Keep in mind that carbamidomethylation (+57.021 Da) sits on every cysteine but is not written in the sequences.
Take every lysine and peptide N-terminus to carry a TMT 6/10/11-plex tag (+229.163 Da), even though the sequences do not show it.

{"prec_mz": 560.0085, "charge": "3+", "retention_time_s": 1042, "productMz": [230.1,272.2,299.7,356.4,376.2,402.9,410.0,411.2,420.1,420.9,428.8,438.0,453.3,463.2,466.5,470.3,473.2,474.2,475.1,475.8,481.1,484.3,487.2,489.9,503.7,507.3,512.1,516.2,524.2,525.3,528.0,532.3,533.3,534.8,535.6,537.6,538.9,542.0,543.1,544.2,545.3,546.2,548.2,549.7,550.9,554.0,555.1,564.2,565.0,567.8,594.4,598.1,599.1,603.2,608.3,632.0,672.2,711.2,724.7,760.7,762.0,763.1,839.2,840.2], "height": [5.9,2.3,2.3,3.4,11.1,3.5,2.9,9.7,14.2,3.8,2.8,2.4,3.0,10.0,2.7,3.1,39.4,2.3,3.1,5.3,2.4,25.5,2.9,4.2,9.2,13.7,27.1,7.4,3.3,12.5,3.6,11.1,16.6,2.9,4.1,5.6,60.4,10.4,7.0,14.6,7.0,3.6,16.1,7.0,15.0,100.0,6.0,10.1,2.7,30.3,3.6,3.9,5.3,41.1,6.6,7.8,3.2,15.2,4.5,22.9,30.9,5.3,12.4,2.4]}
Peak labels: 554.0 parent-18^3, 603.2 b8^2, 473.2 y2, 567.8 b7^2, 544.2 y3, 376.2 y1, 503.7 b6^2, 545.3 y3 M+1, 453.3 b5^2, 474.2 y2 M+1
Suggested sequence: KSSSGTQAPK (confidence 99%)
Formula: C64[13C]12H131N16[15N]3O22 | Backbone bonds with an ion: 5 of 9 | Protein's organism: Mus musculus | Measured neutral mass: 1677.004 Da | Order not shown by the fragments: K1-G5

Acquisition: The specimen is from Mus musculus. For digestion, trypsin was used. Precursors were fragmented using CID. Fragment masses are of low resolution, good to about 0.5 m/z.